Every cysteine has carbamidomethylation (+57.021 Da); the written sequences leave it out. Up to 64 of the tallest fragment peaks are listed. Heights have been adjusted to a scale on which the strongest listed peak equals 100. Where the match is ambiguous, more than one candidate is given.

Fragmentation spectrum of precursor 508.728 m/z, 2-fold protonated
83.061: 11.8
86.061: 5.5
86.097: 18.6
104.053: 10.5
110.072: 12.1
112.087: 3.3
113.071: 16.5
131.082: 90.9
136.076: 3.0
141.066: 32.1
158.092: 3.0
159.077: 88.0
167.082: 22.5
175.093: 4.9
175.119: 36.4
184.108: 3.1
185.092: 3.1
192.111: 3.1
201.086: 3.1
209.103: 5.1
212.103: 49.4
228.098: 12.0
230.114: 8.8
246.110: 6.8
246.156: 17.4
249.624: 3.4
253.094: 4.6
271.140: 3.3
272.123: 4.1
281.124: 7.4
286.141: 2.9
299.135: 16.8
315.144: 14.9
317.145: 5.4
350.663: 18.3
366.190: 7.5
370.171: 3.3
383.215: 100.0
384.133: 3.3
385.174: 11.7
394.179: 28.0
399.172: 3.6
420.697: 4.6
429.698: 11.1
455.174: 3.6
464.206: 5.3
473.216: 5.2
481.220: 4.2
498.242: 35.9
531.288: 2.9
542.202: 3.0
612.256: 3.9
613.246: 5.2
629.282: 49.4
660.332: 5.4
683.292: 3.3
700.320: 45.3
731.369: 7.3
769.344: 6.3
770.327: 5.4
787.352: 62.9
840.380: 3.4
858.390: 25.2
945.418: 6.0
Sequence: ASASAMDHAR (0.99)
Modifications: none | Molecular formula: C39H65N15O15S | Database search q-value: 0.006 | Species: Felis catus | Specificity: one end was not made by the enzyme
Fragment annotation:
175.119 → y1
246.156 → y2
383.215 → y3
498.242 → y4
629.282 → y5
315.144 → y5++
700.320 → y6
350.663 → y6++
787.352 → y7
394.179 → y7++
858.390 → y8
429.698 → y8++
945.418 → y9
473.216 → y9++
159.077 → b2
230.114 → b3
317.145 → b4
158.092 → y1-NH3
366.190 → y3-NH3
481.220 → y4-NH3
612.256 → y5-NH3
683.292 → y6-NH3
769.344 → y7-H2O
770.327 → y7-NH3
385.174 → y7-H2O++
840.380 → y8-H2O
420.697 → y8-H2O++
464.206 → y9-H2O++
141.066 → b2-H2O
212.103 → b3-H2O
299.135 → b4-H2O
370.171 → b5-H2O
131.082 → a2
209.103 → int. HA
228.098 → int. SAS-H2O
246.110 → int. SAS
253.094 → int. DH
384.133 → int. MDH
455.174 → int. AMDH
104.053 → immonium M
110.072 → immonium H
112.087 → immonium R-NH3

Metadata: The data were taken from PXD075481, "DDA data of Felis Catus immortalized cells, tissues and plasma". The sample was obtained from Felis catus. Recorded for this sample: material: brain tissue; health: healthy. Digest: trypsin. Instrument used: Q Exactive HF. Fragmentation used: HCD.